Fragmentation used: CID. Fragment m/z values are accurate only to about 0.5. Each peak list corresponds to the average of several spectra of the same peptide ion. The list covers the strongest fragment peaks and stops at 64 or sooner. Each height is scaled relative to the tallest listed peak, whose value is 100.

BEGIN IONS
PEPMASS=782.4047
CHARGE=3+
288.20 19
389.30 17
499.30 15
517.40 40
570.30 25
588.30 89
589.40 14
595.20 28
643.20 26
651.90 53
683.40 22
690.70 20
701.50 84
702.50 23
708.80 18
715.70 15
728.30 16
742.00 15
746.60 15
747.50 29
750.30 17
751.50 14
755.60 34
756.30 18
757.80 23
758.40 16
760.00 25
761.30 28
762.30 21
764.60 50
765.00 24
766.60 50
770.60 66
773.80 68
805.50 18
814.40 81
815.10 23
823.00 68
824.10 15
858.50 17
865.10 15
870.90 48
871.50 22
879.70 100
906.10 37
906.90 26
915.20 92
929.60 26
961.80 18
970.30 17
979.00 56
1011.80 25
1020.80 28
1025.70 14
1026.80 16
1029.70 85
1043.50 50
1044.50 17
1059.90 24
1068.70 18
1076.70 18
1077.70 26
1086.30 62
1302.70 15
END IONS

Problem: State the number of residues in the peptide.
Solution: It contains 21 residues.

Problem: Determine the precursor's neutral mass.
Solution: 2344.192 Da. Working: subtract the proton mass 1.00728 from the m/z, then multiply by 3.

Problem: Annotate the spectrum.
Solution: 288.20 y2 +LR, 389.30 y3 +T, 517.40 y4 +Q, 588.30 y5 +A, 701.50 y6 +L, 814.40 y7 +I, 929.60 y8 +D, 1043.50 y9 +N, 595.20 b11++, 1302.70 b12 +I, 651.90 b12++, 708.80 b13++ +N, 766.60 b14++ +D, 823.00 b15++ +I, 879.70 b16++ +L, 915.20 b17++ +A, 979.00 b18++ +Q, 1029.70 b19++ +T, 1086.30 b20++ +L, 499.30 y4-H2O, 683.40 y6-H2O, 906.10 b17-H2O++, 589.40 y5 13C, 702.50 y6 13C, 1044.50 y9 13C

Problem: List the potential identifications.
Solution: GYQVQHFSGNAINDILAQTLR
Reliability: almost certain, 99%

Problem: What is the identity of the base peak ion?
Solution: You are looking at b16++ at m/z 879.70, which corresponds to the first 16 residues (GYQVQHFSGNAINDIL), charge 2+.

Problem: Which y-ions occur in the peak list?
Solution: y2, y3, y4, y5, y6, y7, y8 and y9.